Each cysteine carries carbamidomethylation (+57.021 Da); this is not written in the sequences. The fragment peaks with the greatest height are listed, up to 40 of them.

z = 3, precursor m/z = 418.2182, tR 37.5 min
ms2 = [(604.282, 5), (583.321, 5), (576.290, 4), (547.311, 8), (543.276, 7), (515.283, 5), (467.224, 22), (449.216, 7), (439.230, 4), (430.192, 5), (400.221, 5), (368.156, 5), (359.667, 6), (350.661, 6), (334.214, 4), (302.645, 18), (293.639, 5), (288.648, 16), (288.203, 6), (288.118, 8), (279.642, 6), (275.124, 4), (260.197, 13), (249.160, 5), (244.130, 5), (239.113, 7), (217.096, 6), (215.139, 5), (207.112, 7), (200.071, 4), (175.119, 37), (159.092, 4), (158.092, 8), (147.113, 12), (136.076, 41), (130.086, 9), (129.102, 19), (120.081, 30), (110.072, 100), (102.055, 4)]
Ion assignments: 147.11 [y1], 260.20 [y2], 547.31 [y5], 244.13 [b2], 430.19 [b4], 543.28 [b5], 129.10 [y1-H2O], 130.09 [y1-NH3], 515.28 [a5], 288.12 [internal TAD], 102.06 [immonium E], 136.08 [immonium Y]
Suggested sequence: KDGEIYTADLK
Confidence in the match: 99%
PTMs: none | Precursor error: -1.5 ppm | Bond coverage: 6 of 10 | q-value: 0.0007

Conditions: Enzyme used for proteolysis: trypsin. Instrument: Q Exactive HF (fragmentation by HCD).